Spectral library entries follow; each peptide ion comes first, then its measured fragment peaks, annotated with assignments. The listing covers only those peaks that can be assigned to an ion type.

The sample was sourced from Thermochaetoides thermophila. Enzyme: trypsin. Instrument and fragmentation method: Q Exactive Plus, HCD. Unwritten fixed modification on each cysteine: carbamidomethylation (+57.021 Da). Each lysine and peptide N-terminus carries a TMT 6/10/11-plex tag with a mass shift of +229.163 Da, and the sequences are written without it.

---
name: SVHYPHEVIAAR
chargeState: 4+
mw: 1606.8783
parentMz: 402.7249
mz_values: [102.055,110.071,136.075,158.092,175.119,185.128,207.123,229.129,230.170,235.118,246.155,267.108,277.167,289.206,300.166,317.191,317.506,358.699,364.160,388.275,398.226,407.225,416.269,430.276,475.755,525.336,529.344,540.275,553.328,658.387,688.396,716.392,795.446]
intensity_values: [7.6,100.0,38.4,15.5,54.8,5.3,48.0,18.1,40.6,35.5,16.5,6.0,25.4,5.9,11.7,61.7,7.4,22.8,11.0,20.1,11.2,9.4,63.7,60.4,27.1,13.0,26.7,20.6,74.8,27.4,13.9,64.6,6.4]
assignment: ["imm. E","imm. H","imm. Y","y1-NH3","y1","internal IA","internal PH-CO","y2-NH3","cleaved tag","internal PH","y2","internal HE","b3^2+","a1","y3-NH3","y3","b6^3+","b4^2+","internal PHE","a2","y7^2+","b5^2+","b2","y4","b6^2+","a3","y5","b7^2+","b3","y6","a4","b4","y7"]
Estimated probability: 0.99